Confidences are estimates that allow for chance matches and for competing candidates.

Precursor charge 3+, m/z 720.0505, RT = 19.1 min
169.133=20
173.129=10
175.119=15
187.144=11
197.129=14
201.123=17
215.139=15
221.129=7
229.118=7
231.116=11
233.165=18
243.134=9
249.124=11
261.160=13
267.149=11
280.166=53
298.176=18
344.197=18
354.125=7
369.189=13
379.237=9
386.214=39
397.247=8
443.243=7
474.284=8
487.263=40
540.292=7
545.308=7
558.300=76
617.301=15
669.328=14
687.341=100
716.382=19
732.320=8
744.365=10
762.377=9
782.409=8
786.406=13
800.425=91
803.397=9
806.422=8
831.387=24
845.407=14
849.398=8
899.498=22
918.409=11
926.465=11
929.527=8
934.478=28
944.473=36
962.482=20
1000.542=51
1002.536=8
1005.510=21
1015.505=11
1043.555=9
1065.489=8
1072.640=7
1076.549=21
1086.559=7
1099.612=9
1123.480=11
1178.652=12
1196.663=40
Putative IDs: {"IFTEDGVSIPVTVIEATPNR": "99%"}
Modifications: none; Theoretical neutral mass: 2157.1317 Da; Explained intensity: 71%; Bonds covered: 12 of 19; Measured neutral mass: 2157.130 Da
Ions assigned:
169.133=20 <internal PV-CO>
173.129=10 <internal SI-CO>
175.119=15 <y1>
187.144=11 <?>
197.129=14 <internal PV>
201.123=17 <internal SI>
215.139=15 <internal IE-CO>
221.129=7 <internal FT-CO>
229.118=7 <?>
231.116=11 <?>
233.165=18 <a2>
243.134=9 <internal IE>
249.124=11 <internal FT>
261.160=13 <b2>
267.149=11 <?>
280.166=53 <internal SIP-H2O>
298.176=18 <internal SIP>
344.197=18 <b3-H2O>
354.125=7 <?>
369.189=13 <y3-NH3>
379.237=9 <?>
386.214=39 <y3>
397.247=8 <internal VSIP>
443.243=7 <?>
474.284=8 <?>
487.263=40 <y4>
540.292=7 <y5-H2O>
545.308=7 <?>
558.300=76 <y5>
617.301=15 <?>
669.328=14 <y6-H2O>
687.341=100 <y6>
716.382=19 <?>
732.320=8 <?>
744.365=10 <?>
762.377=9 <?>
782.409=8 <y7-H2O>
786.406=13 <?>
800.425=91 <y7>
803.397=9 <?>
806.422=8 <?>
831.387=24 <b8-H2O>
845.407=14 <?>
849.398=8 <b8>
899.498=22 <y8>
918.409=11 <?>
926.465=11 <?>
929.527=8 <?>
934.478=28 <?>
944.473=36 <b9-H2O>
962.482=20 <b9>
1000.542=51 <y9>
1002.536=8 <?>
1005.510=21 <?>
1015.505=11 <?>
1043.555=9 <?>
1065.489=8 <?>
1072.640=7 <?>
1076.549=21 <?>
1086.559=7 <?>
1099.612=9 <y10>
1123.480=11 <?>
1178.652=12 <y11-H2O>
1196.663=40 <y11>

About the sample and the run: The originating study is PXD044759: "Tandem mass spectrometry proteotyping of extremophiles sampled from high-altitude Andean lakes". Sample conditions: organism: unclassified Chromatiaceae bacterium; strain: isolate SS13; material: cells. Proteolysis: trypsin. Instrument | Q Exactive HF.